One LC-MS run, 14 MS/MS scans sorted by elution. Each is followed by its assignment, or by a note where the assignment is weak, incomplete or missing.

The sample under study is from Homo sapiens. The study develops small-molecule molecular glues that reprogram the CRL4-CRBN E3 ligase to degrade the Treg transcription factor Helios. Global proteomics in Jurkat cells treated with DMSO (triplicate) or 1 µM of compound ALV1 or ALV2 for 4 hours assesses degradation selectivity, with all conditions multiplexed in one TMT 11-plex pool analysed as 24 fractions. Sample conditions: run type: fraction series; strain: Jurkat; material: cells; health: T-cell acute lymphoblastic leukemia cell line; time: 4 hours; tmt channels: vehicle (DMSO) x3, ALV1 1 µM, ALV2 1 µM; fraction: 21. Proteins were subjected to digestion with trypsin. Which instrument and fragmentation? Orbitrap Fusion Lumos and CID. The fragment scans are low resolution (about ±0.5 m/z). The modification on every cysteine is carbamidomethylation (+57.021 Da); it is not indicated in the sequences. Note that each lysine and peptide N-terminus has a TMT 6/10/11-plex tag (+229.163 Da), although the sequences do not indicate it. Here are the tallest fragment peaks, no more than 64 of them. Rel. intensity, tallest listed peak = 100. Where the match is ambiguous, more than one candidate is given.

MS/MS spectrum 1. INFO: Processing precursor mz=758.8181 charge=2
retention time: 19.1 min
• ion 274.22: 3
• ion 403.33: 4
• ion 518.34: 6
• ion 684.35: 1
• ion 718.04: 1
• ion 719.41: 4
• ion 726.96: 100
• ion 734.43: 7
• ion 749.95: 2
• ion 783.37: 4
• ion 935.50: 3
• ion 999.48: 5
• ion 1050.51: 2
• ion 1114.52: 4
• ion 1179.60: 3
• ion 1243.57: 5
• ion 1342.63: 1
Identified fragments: 274.22 (y2+ +VR), 403.33 (y3+ +E), 518.34 (y4+ +D), 734.43 (y6+ +TD), 783.37 (b4+), 999.48 (b6+ +TD), 1114.52 (b7+ +D), 1243.57 (b8+ +E), 1342.63 (b9+ +V), 749.95 (parent-H2O++)
Possible identities: {"CM[Oxidation]MDTDDEVR": "55%", "CMM[Oxidation]DTDDEVR": "45%"}
Too few site-determining ions to place the modification firmly.
From protein: Coatomer subunit gamma-2 (COPG2, Q9UBF2)
Observed mass: 1515.622 Da

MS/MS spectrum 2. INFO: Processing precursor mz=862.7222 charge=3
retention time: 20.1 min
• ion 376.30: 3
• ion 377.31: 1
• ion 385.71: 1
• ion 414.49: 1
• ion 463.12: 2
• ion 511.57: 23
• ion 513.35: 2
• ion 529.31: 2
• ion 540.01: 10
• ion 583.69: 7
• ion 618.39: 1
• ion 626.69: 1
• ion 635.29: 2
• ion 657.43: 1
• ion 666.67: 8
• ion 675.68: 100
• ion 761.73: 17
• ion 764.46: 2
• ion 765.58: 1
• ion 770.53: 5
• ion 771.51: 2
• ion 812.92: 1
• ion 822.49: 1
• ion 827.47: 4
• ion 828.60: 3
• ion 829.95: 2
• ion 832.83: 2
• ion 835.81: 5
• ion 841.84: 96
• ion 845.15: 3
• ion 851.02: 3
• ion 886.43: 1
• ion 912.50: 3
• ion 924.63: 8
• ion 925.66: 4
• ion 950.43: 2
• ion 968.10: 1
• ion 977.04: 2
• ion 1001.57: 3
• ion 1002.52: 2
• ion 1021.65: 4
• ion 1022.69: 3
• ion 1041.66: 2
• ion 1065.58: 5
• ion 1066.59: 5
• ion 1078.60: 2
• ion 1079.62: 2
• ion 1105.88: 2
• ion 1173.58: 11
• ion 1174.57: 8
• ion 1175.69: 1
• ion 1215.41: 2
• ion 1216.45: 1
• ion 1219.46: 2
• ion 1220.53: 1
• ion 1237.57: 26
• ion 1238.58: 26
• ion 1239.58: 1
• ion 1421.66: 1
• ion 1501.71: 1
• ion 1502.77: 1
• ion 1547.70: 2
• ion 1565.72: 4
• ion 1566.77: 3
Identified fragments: 376.30 (y1+ +K), 770.53 (y4+ +PCH), 827.47 (y5+ +G), 924.63 (y6+ +P), 1021.65 (y7+ +P), 511.57 (y7++), 1078.60 (y8+ +G), 540.01 (y8++), 675.68 (y11++ +PSS), 761.73 (y13++ +GD), 1065.58 (b7+), 1237.57 (b9+ +GD), 1421.66 (b11+ +PS), 1565.72 (b13+ +SG), 666.67 (y11-H2O++), 771.51 (y4+ iso1), 925.66 (y6+ iso1), 1022.69 (y7+ iso1), 1566.77 (b13+ iso1)
Possible identities: {"M[Oxidation]EEEGEDGDPSSGPPGPCHK": "99%"}
Modifications: oxidation on M1
Monoisotopic mass: 2585.1416 Da
From protein: Axin-1 (AXIN1, O15169)
Observed mass: 2585.145 Da

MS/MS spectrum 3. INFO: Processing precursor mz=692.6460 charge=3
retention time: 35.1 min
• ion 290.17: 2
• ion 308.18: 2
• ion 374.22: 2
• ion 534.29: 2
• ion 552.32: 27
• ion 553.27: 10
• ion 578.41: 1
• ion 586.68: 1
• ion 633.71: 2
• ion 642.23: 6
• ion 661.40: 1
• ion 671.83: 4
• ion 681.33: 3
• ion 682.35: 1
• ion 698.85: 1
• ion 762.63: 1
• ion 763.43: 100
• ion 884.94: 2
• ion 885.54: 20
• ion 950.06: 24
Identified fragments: 552.32 (y4+), 681.33 (y5+ +E), 642.23 (b9++), 884.94 (b13++), 553.27 (y4+ iso1), 682.35 (y5+ iso1)
Possible identities: {"QESSLQDHQIEPM[Oxidation]EC": "90%"}
Modifications: oxidation on M13
Monoisotopic mass: 2074.9139 Da
From protein: Serine protease FAM111B (FAM111B, Q6SJ93)
Observed mass: 2074.916 Da

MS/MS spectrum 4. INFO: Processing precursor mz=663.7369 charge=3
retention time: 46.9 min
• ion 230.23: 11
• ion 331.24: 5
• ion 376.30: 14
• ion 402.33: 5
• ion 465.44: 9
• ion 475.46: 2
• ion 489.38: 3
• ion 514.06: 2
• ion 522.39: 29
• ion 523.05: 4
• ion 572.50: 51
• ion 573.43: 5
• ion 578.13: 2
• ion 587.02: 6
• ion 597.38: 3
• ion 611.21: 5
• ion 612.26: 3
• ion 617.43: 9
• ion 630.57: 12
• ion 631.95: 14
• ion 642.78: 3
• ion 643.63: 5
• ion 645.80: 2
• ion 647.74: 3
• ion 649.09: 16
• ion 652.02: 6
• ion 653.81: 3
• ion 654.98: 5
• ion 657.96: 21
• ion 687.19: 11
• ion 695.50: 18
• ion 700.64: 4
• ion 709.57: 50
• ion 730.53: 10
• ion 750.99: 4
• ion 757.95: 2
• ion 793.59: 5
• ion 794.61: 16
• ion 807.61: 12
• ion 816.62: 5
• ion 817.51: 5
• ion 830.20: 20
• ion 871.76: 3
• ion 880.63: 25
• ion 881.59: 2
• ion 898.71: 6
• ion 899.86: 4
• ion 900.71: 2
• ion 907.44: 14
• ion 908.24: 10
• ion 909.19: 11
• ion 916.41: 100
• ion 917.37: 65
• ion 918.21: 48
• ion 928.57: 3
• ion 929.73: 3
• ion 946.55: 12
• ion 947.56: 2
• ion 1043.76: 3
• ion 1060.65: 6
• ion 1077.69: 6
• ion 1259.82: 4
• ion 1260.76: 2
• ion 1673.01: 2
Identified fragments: 376.30 (y1+ +K), 475.46 (y2+ +V), 572.50 (y3+ +P), 1043.76 (y5+ +NK), 587.02 (y6++ +E), 1259.82 (y7+ +S), 630.57 (y7++), 687.19 (y8++ +L), 750.99 (y9++ +Q), 794.61 (y10++ +S), 830.20 (y11++ +A), 331.24 (b1+ +T), 402.33 (b2+ +A), 489.38 (b3+ +S), 617.43 (b4+ +Q), 730.53 (b5+ +L), 946.55 (b7+ +SE), 1060.65 (b8+ +N), 709.57 (b9++ +K), 757.95 (b10++ +P), 807.61 (b11++ +V), 578.13 (y6-H2O++), 928.57 (b7-H2O+), 700.64 (b9-H2O++), 657.96 (parent-H2O+++), 573.43 (y3+ iso1), 947.56 (b7+ iso1), 1260.76 (y7+ iso1)
Possible identities: {"TASQLSENKPVK": "99%"}
Modifications: only the fixed ones
Monoisotopic mass: 1988.1875 Da
From protein: NK-tumor recognition protein (NKTR, P30414)
Observed mass: 1988.189 Da

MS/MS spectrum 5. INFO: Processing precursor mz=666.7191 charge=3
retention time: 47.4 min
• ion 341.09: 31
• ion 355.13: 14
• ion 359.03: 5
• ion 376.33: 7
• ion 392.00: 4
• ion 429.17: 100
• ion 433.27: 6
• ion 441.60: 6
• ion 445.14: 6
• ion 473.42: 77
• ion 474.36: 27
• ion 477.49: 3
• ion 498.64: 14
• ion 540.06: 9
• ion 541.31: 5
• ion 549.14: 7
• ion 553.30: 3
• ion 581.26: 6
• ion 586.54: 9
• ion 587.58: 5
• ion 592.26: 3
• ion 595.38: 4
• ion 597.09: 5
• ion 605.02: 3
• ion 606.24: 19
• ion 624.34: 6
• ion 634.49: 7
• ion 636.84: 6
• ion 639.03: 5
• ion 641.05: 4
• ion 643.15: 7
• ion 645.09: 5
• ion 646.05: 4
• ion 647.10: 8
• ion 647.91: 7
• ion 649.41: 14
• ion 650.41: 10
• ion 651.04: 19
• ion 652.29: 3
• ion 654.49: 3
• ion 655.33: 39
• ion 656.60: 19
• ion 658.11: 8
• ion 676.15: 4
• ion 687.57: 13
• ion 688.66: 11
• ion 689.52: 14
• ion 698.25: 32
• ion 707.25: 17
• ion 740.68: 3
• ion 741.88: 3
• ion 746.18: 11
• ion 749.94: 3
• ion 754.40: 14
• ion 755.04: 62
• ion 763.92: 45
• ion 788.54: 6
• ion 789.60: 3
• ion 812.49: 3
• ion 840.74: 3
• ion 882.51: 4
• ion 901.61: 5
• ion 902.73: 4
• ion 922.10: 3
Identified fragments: 376.33 (y1+ +K), 473.42 (y2+ +P), 586.54 (y3+ +L), 687.57 (y4+ +T), 788.54 (y5+ +T), 553.30 (b3+ +SVH), 654.49 (b4+ +T), 498.64 (b7++ +QVN), 606.24 (b9++ +TN), 656.60 (b10++ +T), 707.25 (b11++ +T), 540.06 (b8-H2O++), 754.40 (b12-H2O++ or a5+), 474.36 (y2+ iso1), 789.60 (y5+ iso1)
Possible identities: {"SVHTQVNTNTTLPK": "99%"}
Modifications: only the fixed ones
Monoisotopic mass: 1997.1311 Da
From protein: N-acetyltransferase ESCO1 (ESCO1, Q5FWF5)
Observed mass: 1997.135 Da

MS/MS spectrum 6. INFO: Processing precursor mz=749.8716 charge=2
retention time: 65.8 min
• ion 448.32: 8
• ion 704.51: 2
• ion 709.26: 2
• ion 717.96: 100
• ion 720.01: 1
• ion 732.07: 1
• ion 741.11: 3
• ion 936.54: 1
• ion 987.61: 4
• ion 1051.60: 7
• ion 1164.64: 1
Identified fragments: 448.32 (y3+ +LCR), 936.54 (b7+), 1051.60 (b8+ +D), 1164.64 (b9+ +L), 741.11 (parent-H2O++)
Possible identities: {"AAM[Oxidation]GNFVDLCR": "90%"}
Modifications: oxidation on M3
Monoisotopic mass: 1497.7271 Da
From protein: tRNA (uracil-5-)-methyltransferase homolog A (TRMT2A, Q8IZ69)
Observed mass: 1497.729 Da

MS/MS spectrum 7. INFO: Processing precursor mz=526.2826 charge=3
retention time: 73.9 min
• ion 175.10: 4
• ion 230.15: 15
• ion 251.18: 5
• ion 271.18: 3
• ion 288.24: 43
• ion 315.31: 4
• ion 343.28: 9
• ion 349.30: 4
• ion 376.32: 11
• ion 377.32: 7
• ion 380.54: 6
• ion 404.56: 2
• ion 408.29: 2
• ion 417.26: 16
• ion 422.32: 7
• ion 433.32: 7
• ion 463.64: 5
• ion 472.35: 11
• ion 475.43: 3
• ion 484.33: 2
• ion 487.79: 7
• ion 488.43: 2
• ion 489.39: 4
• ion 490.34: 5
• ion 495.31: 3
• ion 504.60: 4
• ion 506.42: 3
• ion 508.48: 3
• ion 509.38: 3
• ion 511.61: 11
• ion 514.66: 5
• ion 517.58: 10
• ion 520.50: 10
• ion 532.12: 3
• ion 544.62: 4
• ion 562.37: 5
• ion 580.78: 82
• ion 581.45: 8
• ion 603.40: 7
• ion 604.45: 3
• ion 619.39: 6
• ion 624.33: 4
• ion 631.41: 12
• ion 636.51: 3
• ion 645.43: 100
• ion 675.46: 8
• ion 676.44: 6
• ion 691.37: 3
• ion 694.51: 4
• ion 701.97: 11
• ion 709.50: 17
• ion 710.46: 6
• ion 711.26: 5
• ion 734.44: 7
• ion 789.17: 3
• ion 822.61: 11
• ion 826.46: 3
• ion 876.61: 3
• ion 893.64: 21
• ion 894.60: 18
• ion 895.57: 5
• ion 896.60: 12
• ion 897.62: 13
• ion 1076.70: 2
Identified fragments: 175.10 (y1+ +R), 288.24 (y2+ +L), 417.26 (y3+ +E), 603.40 (y5+ +AD), 734.44 (y6+ +M), 1076.70 (y9+ +LTQ), 422.32 (b5++), 487.79 (b6++ +M), 580.78 (b8++ +AD), 645.43 (b9++ +E), 701.97 (b10++ +L), 271.18 (y2-NH3+), 484.33 (b2-NH3+), 520.50 (parent-H2O+++), 604.45 (y5+ iso1)
Possible identities: {"RDLTQMADELR": "99%"}
Modifications: only the fixed ones
Monoisotopic mass: 1575.8242 Da
From protein: N-alpha-acetyltransferase 10 (NAA10, P41227)
Observed mass: 1575.826 Da

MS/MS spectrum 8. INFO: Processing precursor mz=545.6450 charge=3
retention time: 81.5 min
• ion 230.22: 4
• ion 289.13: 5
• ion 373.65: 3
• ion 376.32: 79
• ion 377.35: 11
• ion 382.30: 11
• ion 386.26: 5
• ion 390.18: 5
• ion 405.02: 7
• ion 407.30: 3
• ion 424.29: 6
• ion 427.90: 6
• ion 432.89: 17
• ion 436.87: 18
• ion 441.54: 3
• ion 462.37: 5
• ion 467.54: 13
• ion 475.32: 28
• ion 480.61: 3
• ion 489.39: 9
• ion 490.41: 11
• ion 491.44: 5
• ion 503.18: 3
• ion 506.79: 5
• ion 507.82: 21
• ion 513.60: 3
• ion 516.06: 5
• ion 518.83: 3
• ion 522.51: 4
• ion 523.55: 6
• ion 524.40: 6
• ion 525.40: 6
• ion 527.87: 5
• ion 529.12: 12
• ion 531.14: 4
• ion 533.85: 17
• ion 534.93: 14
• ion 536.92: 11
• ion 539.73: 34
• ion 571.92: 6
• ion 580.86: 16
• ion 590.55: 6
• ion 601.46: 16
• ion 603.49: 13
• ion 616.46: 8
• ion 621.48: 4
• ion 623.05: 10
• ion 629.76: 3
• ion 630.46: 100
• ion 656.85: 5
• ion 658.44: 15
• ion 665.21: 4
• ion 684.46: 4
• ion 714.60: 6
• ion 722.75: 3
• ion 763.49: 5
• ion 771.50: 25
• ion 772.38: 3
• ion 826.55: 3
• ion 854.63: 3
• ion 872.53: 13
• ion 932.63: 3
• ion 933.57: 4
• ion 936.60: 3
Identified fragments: 376.32 (y1+ +K), 475.32 (y2+ +V), 603.49 (y3+ +Q), 763.49 (y4+ +C), 382.30 (y4++), 432.89 (y5++ +T), 489.39 (y6++ +L), 658.44 (b4+), 771.50 (b5+ +L), 386.26 (b5++), 872.53 (b6+ +T), 436.87 (b6++), 580.86 (b8++ +CQ), 630.46 (b9++ +V), 507.82 (b7-H2O++), 539.73 (parent-H2O+++), 377.35 (y1+ iso1), 772.38 (b5+ iso1)
Possible identities: {"DDVVLTCQVK": "99%"}
Modifications: only the fixed ones
Monoisotopic mass: 1633.9115 Da
From protein: Signal-regulatory protein gamma (SIRPG, Q9P1W8)
Observed mass: 1633.913 Da

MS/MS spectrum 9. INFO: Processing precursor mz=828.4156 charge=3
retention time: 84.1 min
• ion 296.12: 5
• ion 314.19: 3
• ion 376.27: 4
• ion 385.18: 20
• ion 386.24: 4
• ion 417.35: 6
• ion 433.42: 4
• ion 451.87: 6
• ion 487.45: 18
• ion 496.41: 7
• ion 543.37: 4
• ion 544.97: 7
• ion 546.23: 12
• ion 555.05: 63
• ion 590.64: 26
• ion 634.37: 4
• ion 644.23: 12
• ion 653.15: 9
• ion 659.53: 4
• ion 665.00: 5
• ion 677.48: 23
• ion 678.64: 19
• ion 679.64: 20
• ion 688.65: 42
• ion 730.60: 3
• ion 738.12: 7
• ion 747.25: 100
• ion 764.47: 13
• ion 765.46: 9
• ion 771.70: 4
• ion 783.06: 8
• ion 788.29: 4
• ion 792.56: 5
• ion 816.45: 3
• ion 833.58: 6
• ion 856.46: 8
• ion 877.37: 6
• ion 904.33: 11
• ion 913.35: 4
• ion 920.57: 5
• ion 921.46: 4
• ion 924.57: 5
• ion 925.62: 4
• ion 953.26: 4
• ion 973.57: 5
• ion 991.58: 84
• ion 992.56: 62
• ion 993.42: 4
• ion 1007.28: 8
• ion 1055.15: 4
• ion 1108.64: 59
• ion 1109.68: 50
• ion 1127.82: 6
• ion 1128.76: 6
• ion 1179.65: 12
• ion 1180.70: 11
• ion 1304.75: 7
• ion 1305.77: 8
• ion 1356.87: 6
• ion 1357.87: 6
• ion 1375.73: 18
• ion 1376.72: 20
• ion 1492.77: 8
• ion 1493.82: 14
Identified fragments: 376.27 (y1+ +K), 433.42 (y2+ +G), 677.48 (y4+ +PF), 764.47 (y5+ +S), 924.57 (y6+ +C), 1108.64 (y8+ +PS), 555.05 (y8++), 1179.65 (y9+ +A), 590.64 (y9++), 1492.77 (y12+ +PSE), 747.25 (y12++), 487.45 (b3+ +VAS), 634.37 (b4+ +M[Oxidation]), 833.58 (b6+ +AQ), 920.57 (b7+ +S), 991.58 (b8+ +A), 1304.75 (b11+ +PSE), 653.15 (b11++), 1375.73 (b12+ +A), 688.65 (b12++), 904.33 (b16++), 659.53 (y4-H2O+), 816.45 (b6-NH3+), 973.57 (b8-H2O+), 679.64 (b12-H2O++), 921.46 (b7+ iso1), 992.56 (b8+ iso1), 1109.68 (y8+ iso1)
Possible identities: {"VASM[Oxidation]AQSAPSEAPSCSPFGK": "99%"}
Modifications: oxidation on M4
Monoisotopic mass: 2482.2238 Da
From protein: 55 kDa erythrocyte membrane protein (MPP1, Q00013)
Observed mass: 2482.225 Da

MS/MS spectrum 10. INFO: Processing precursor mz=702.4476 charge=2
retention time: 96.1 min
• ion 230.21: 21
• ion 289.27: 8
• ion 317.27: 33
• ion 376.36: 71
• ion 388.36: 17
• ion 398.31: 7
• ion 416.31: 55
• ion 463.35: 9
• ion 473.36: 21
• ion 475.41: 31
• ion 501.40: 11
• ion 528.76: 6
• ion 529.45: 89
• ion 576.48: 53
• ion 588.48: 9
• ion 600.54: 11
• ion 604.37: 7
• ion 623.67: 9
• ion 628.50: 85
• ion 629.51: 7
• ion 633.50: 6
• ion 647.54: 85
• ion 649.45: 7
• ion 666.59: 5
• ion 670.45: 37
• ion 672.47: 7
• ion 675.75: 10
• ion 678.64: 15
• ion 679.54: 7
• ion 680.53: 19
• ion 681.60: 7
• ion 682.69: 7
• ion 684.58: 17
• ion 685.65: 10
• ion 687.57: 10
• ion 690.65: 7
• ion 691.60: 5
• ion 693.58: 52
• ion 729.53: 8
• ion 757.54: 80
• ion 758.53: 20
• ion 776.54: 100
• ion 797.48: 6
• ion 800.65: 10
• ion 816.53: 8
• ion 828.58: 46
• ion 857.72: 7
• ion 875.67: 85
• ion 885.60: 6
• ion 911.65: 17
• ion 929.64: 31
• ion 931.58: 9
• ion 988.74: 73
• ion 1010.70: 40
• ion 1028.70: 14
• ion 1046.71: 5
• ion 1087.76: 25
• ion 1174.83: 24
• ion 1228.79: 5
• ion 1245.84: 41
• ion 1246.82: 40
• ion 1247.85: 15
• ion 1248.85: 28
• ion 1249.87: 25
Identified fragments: 376.36 (y1+ +K), 475.41 (y2+ +V), 576.48 (y3+ +T), 647.54 (y4+ +A), 776.54 (y5+ +E), 875.67 (y6+ +V), 988.74 (y7+ +L), 1087.76 (y8+ +V), 317.27 (b1+ +S), 416.31 (b2+ +V), 529.45 (b3+ +L), 628.50 (b4+ +V), 757.54 (b5+ +E), 828.58 (b6+ +A), 929.64 (b7+ +T), 1028.70 (b8+ +V), 857.72 (y6-H2O+), 398.31 (b2-H2O+), 911.65 (b7-H2O+), 1010.70 (b8-H2O+), 289.27 (a1+), 388.36 (a2+), 501.40 (a3+), 600.54 (a4+), 729.53 (a5+), 693.58 (parent-H2O++)
Possible identities: {"SVLVEATVK": "99%"}
Modifications: only the fixed ones
Monoisotopic mass: 1402.8801 Da
From protein: SH3 domain-binding protein 5 (SH3BP5, O60239)
Observed mass: 1402.881 Da

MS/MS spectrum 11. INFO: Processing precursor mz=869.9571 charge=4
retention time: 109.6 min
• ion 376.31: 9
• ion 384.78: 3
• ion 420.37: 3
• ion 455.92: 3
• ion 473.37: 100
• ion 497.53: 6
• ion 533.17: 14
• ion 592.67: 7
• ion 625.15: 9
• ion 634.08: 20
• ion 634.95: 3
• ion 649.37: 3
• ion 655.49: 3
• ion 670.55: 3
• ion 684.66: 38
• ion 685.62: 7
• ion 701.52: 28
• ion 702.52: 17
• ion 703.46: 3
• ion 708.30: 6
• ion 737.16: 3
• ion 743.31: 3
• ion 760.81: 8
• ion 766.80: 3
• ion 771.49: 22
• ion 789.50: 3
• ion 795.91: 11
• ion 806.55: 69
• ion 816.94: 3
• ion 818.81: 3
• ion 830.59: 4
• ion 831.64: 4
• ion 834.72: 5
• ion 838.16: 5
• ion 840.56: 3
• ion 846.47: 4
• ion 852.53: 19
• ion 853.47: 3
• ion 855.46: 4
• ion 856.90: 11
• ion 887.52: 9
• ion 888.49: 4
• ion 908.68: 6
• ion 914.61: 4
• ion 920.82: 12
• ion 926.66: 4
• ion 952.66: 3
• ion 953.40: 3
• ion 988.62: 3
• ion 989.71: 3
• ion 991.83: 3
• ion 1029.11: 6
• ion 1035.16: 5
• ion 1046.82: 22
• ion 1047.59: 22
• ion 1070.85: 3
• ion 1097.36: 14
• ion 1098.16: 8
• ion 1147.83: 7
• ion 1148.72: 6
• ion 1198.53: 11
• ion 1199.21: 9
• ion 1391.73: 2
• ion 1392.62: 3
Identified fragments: 376.31 (y1+ +K), 701.52 (y4+ +PEV), 830.59 (y5+ +E), 887.52 (y6+ +G), 988.62 (y7+ +T), 1391.73 (y12+), 1046.82 (y20++), 1097.36 (y21++ +T), 1147.83 (y22++ +T), 1198.53 (y23++ +T), 888.49 (y6+ iso1), 1392.62 (y12+ iso1)
Possible identities: {"EPAAAVAATATTTPATATTASASASSTGEPEVK": "90%"}
Modifications: only the fixed ones
Monoisotopic mass: 3475.7935 Da
From protein: Forkhead box protein K1 (FOXK1, P85037)
Observed mass: 3475.799 Da

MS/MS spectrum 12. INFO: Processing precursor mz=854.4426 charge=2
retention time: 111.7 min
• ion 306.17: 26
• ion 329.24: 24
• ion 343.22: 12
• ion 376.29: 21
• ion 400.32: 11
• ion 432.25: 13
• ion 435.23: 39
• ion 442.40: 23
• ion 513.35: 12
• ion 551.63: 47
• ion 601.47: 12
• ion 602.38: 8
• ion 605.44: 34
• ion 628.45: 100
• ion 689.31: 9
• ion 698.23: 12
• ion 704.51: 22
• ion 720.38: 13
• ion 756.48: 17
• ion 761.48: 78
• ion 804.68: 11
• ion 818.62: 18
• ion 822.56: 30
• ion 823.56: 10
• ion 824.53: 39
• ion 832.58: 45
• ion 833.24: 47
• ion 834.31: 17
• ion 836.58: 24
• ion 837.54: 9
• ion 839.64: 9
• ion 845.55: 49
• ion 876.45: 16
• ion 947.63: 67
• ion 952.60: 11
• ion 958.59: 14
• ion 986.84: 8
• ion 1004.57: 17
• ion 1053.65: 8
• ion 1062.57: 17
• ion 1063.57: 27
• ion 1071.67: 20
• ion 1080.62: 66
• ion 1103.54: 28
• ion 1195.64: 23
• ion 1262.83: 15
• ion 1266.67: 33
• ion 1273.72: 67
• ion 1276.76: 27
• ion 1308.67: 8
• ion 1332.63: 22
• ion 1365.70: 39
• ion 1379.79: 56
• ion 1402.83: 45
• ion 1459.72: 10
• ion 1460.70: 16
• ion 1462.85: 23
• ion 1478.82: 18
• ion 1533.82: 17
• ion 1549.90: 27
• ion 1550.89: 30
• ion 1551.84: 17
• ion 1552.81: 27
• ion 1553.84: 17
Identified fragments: 306.17 (y2+ +MR), 435.23 (y3+ +E), 952.60 (y8+), 1080.62 (y9+ +Q), 1195.64 (y10+ +D), 1308.67 (y11+ +L), 1365.70 (y12+ +G), 343.22 (b1+ +L), 400.32 (b2+ +G), 513.35 (b3+ +L), 628.45 (b4+ +D), 756.48 (b5+ +Q), 958.59 (b7+ +TT), 1071.67 (b8+ +L), 1273.72 (b10+ +SD), 1402.83 (b11+ +E), 1533.82 (b12+ +M), 1062.57 (y9-H2O+), 1063.57 (y9-NH3+), 1053.65 (b8-H2O+), 845.55 (parent-H2O++)
Possible identities: {"LGLDQTTLSDEMR": "99%"}
Modifications: only the fixed ones
Monoisotopic mass: 1706.8712 Da
From protein: NACHT, LRR and PYD domains-containing protein 1 (NLRP1, Q9C000)
Observed mass: 1706.871 Da

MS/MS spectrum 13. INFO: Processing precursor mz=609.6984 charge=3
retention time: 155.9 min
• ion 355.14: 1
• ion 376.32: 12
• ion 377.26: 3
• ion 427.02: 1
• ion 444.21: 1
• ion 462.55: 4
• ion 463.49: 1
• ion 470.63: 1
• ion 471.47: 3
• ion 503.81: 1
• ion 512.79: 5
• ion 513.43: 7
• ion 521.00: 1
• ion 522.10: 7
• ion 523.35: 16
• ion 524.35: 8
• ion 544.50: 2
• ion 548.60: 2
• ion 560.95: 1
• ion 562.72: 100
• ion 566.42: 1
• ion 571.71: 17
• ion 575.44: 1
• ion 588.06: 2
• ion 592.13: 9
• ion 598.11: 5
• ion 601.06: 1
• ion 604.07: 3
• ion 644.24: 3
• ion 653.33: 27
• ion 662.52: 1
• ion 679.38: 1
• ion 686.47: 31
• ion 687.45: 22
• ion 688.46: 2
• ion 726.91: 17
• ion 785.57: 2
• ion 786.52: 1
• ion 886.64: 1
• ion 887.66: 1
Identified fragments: 376.32 (y1+ +K), 523.35 (y2+ +F), 686.47 (y3+ +Y), 471.47 (b7++), 522.10 (b8++ +T), 571.71 (b9++ +V), 653.33 (b10++ +Y), 462.55 (b7-H2O++), 512.79 (b8-H2O++), 562.72 (b9-H2O++), 604.07 (parent-H2O+++), 377.26 (y1+ iso1)
Possible identities: {"QQVIATATVYFK": "90%"}
Modifications: only the fixed ones
Monoisotopic mass: 1826.0708 Da
From protein: Cyclin-C (CCNC, P24863)
Observed mass: 1826.073 Da

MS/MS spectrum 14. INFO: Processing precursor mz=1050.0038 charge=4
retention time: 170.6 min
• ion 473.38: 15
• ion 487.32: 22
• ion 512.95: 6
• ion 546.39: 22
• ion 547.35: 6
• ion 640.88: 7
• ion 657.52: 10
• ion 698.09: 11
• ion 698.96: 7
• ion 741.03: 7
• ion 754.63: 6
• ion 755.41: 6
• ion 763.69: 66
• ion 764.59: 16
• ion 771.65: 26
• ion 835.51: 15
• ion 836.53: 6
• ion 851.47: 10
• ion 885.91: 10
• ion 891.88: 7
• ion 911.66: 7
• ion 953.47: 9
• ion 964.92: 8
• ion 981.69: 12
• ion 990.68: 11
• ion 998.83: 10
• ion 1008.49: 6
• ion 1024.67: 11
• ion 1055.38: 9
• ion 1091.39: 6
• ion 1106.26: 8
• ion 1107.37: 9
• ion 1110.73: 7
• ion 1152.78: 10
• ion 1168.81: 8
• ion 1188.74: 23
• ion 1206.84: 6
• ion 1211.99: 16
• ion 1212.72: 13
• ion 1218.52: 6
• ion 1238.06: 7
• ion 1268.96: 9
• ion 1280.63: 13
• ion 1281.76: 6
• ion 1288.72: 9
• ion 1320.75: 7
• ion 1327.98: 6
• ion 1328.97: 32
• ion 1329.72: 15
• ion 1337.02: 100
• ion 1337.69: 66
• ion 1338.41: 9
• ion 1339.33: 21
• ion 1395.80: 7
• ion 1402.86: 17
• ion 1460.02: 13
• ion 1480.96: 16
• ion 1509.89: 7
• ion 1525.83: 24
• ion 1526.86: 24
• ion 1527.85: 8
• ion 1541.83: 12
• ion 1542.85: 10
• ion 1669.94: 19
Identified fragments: 546.39 (y4+), 851.47 (y7+ +GTM[Oxidation]), 1107.37 (y9+ +QQ), 1337.02 (y25++), 487.32 (b3+ +VSA), 953.47 (b8+), 1024.67 (b9+ +A), 512.95 (b9++), 1152.78 (b10+ +Q), 1280.63 (b11+ +Q), 640.88 (b11++), 698.09 (b12++ +N), 1525.83 (b13+ +M), 763.69 (b13++), 547.35 (y4+ iso1), 1526.86 (b13+ iso1)
Possible identities: {"VSAPPGTNAQQNMPPQMMGGPIQASAEVAQQGTM[Oxidation]WQGR": "35%", "VSAPPGTNAQQNMPPQM[Oxidation]MGGPIQASAEVAQQGTMWQGR": "10%", "VSAPPGTNAQQNMPPQMM[Oxidation]GGPIQASAEVAQQGTMWQGR": "10%", "something unlisted": "45%"}
Too few site-determining ions to place the modification firmly.
Observed mass: 4195.986 Da